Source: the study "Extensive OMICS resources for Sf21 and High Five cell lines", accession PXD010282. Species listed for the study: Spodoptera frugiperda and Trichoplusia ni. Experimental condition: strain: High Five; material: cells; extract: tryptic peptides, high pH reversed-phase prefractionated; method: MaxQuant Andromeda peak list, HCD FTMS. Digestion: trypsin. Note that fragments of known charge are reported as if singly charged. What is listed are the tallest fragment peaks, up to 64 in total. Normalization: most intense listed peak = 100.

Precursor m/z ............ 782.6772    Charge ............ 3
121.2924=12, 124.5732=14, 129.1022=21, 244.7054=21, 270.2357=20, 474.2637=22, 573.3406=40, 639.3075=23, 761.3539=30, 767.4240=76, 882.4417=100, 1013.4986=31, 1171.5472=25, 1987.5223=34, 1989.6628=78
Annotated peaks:
y4 474.2637
y5 573.3406
y7 767.4240
y8 882.4417
y9 1013.4986
y11 1171.5472
Assignment: TDEM(ox)HTALMEASMDGHVEVAR, 0.50; else TDEMHTALM(ox)EASMDGHVEVAR, 0.40
The peaks do not settle the modification site.
Observed mass: 2345.010 Da